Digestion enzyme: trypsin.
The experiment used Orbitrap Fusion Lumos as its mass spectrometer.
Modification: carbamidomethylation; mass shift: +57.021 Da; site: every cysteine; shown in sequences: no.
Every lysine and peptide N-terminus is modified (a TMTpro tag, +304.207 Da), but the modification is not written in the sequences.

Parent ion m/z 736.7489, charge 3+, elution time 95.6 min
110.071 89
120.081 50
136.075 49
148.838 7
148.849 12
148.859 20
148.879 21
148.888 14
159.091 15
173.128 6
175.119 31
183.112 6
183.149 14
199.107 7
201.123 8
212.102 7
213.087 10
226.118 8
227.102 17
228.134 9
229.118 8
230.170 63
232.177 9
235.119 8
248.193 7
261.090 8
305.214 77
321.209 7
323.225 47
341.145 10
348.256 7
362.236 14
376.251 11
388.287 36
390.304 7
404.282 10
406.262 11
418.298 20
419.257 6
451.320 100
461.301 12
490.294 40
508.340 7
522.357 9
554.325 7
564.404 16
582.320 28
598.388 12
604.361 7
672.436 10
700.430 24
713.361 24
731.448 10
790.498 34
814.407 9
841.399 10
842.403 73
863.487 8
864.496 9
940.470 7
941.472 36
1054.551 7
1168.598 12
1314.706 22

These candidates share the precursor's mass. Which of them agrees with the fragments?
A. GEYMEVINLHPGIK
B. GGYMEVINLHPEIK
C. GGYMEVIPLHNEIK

(B)

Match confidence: firm, 99%
Interpreted peaks: 110.071 (immonium H) | 136.075 (immonium Y) | 305.214 (tag ion) | 362.236 (b1) | 419.257 (b2) | 451.320 (y1) | 554.325 (a3) | 564.404 (y2) | 582.320 (b3) | 713.361 (b4) | 790.498 (y4) | 814.407 (b12-NH3++) | 842.403 (b5) | 941.472 (b6) | 1054.551 (b7) | 1168.598 (b8)